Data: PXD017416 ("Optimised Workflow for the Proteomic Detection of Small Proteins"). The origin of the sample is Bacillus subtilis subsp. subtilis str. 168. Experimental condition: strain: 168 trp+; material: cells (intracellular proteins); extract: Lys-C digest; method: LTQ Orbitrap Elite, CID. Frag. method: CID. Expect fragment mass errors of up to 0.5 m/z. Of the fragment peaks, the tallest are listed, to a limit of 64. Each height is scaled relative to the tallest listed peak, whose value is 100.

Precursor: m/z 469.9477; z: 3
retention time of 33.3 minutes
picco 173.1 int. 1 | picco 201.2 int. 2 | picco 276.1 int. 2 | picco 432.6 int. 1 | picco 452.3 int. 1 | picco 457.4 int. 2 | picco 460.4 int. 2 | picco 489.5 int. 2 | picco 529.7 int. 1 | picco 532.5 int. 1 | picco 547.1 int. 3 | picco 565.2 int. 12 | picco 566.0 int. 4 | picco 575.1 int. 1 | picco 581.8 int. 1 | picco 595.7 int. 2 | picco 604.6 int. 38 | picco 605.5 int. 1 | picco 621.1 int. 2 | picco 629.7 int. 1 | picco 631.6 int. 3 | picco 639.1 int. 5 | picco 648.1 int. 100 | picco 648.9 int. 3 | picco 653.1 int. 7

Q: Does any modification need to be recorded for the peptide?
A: Negative.

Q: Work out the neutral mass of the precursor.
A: Subtract 1.00728 from the m/z and multiply the result by 3: 1406.821 Da.

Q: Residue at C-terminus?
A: Lysine, written K.

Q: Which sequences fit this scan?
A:
- ISDDIIRHIVVK, firm, 99%

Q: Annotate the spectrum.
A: 489.5 (y8²⁺); 547.1 (y9²⁺); 604.6 (y10²⁺); 631.6 (b11²⁺); 639.1 (y11-H2O²⁺); 648.1 (y11²⁺)

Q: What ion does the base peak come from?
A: m/z 648.1 represents y11²⁺, namely the last 11 residues (SDDIIRHIVVK), charge 2+.